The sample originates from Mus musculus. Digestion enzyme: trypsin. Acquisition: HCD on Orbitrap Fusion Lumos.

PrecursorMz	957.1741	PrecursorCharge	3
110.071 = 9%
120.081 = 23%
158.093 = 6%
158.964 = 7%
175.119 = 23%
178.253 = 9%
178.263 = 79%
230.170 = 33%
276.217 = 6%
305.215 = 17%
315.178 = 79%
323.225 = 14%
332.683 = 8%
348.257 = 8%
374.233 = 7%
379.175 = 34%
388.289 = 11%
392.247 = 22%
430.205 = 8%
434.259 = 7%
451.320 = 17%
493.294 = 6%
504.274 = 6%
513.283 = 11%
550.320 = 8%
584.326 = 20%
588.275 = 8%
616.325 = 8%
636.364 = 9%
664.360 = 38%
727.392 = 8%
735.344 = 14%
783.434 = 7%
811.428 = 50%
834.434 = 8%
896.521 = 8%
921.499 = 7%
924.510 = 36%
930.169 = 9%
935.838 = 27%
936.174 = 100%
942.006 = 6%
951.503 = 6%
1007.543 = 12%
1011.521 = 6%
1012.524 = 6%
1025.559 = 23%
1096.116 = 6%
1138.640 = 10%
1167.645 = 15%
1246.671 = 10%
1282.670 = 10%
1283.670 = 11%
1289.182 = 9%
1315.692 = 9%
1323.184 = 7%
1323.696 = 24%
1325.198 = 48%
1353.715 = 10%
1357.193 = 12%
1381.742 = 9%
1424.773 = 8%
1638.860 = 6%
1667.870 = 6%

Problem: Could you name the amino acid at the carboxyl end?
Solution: R, that is, arginine.

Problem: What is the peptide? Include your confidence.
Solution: (+304.21)-STGNFLTLSQAVDK(+304.21)FSADGM(+15.99)R - 99%

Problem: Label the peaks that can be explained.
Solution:
120.081: F immonium
158.093: y1-NH3
175.119: y1
305.215: cleaved tag
315.178: y3-CH4SO
379.175: y3
392.247: b1
430.205: y4-CH4SO
493.294: b2
550.320: b3
584.326: y8-CH4SO^2+
588.275: y6-CH4SO
616.325: y8^2+
636.364: a4
664.360: b4
735.344: y7-CH4SO
783.434: a5
811.428: b5
896.521: a6
924.510: b6
935.838: precursor-CH4SO^3+
951.503: precursor-NH3^3+
1007.543: b7-H2O
1025.559: b7
1138.640: b8
1167.645: y8-CH4SO
1282.670: y9-CH4SO
1283.670: y9-CH4SO 13C
1381.742: y10-CH4SO
1424.773: b11
1638.860: b13
1667.870: y13-CH4SO

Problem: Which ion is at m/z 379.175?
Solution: That's y3 at m/z 379.175, in other words the last 3 residues (GMR), charge 1+.

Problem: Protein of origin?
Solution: Leucine--tRNA ligase, cytoplasmic (Lars1, Q8BMJ2), residues 722 to 742.

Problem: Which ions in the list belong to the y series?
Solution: y1, y3 and y8.